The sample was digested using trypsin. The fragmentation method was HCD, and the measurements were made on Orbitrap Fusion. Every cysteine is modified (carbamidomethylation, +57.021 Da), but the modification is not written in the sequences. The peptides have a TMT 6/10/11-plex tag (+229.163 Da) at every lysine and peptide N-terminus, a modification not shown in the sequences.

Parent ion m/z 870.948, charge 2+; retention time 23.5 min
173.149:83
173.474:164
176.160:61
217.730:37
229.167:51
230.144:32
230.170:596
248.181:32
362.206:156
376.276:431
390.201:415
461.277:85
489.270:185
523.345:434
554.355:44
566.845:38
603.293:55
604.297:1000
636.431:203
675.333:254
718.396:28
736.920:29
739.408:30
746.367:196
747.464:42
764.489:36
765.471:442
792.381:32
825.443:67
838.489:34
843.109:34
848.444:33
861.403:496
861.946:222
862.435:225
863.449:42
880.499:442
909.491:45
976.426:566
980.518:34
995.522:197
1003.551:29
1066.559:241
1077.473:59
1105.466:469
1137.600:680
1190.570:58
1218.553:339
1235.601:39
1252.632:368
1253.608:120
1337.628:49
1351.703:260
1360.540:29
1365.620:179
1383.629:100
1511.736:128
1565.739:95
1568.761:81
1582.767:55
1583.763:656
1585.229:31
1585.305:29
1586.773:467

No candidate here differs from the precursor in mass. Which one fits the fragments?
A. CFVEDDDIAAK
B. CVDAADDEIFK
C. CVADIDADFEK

Candidate B: CVDAADDEIFK. Count of matched b and y ions: 4 for A, 20 for B and 8 for C.

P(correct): 0.99
Ion assignments:
* 230.170 = tag ion
* 362.206 = a1
* 376.276 = y1
* 390.201 = b1
* 461.277 = a2
* 489.270 = b2
* 523.345 = y2
* 604.297 = b3
* 636.431 = y3
* 675.333 = b4
* 746.367 = b5
* 747.464 = y4-H2O
* 765.471 = y4
* 861.403 = b6
* 861.946 = precursor-H2O^2
* 862.435 = precursor-NH3^2
* 880.499 = y5
* 976.426 = b7
* 995.522 = y6
* 1066.559 = y7
* 1077.473 = a8
* 1105.466 = b8
* 1137.600 = y8
* 1218.553 = b9
* 1235.601 = y9-NH3
* 1252.632 = y9
* 1337.628 = a10
* 1351.703 = y10
* 1365.620 = b10